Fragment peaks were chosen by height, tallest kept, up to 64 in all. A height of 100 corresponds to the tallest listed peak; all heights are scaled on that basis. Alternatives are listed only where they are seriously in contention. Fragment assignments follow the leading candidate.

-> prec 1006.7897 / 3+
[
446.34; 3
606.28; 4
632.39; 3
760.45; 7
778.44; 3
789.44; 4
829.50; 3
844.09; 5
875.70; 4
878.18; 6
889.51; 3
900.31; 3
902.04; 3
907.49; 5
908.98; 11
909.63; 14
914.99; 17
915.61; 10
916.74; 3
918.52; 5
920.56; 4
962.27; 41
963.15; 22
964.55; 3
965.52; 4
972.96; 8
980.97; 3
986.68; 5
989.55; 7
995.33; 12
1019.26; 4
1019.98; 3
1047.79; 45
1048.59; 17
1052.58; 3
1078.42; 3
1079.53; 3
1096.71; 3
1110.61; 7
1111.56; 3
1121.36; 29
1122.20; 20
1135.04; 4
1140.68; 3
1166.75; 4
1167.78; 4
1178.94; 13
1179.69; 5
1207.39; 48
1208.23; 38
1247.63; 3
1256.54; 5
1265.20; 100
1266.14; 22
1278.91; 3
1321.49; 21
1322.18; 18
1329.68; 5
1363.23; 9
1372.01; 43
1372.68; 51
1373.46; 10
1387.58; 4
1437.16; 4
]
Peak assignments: 446.34 is y4, 632.39 is y6, 1166.75 is y10, 1329.68 is y11, 878.18 is y15²⁺, 962.27 is y17²⁺, 1047.79 is y19²⁺, 1178.94 is y21²⁺, 1207.39 is y22²⁺, 1321.49 is y24²⁺, 1372.01 is y25²⁺, 914.99 is y25³⁺, 606.28 is b5, 778.44 is b7, 908.98 is y25-H2O³⁺, 907.49 is b8-H2O, 1078.42 is b10-H2O, 1247.63 is b12-NH3, 1121.36 is y20²⁺ or b20-H2O²⁺
Proposed peptide: YLTLDGDFGNPASNSHYYGWQADEAVK
Confidence: 99%
Lower-ranked matches: none in contention
Molecular formula: C136H188N34O45
Share of listed intensity explained: 39%
Bonds covered: 12 of 26

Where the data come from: Organisms in this study: Bathymodiolus thermophilus and Bathymodiolus azoricus. Recorded for this sample: material: gill tissue. enzyme=trypsin. Low-resolution MS/MS; allow 0.5 m/z on fragment masses.